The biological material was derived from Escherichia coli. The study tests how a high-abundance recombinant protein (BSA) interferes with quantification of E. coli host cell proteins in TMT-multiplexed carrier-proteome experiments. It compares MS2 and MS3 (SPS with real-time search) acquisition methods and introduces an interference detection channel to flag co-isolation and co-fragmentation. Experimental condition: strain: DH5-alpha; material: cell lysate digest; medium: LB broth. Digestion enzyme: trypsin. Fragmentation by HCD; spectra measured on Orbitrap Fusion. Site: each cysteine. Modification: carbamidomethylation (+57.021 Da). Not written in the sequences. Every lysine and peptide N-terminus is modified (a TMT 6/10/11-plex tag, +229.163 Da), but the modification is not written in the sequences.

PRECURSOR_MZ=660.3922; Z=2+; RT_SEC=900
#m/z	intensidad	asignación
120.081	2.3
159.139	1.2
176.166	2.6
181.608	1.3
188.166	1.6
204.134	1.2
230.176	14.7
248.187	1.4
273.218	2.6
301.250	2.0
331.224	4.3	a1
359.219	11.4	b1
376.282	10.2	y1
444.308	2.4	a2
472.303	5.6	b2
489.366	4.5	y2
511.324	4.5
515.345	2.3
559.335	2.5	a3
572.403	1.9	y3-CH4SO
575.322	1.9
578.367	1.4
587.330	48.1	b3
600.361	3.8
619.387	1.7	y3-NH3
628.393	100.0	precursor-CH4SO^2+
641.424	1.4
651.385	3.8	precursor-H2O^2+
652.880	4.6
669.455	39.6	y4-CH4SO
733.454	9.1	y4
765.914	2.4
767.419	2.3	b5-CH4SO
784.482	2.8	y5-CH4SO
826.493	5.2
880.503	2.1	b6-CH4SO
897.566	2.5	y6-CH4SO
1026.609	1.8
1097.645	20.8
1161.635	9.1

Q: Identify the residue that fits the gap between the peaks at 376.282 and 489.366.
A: The gap equals 113.084 and corresponds to leucine or isoleucine (L/I), which has a residue mass of 113.084.

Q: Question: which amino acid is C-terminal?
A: Residue: lysine (K).

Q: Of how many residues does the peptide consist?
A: It contains 7 residues.

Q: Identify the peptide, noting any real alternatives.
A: ELDPM[+15.9949]IK - 95%

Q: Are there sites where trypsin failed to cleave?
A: The peptide contains none.

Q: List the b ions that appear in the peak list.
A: b1, b2 and b3.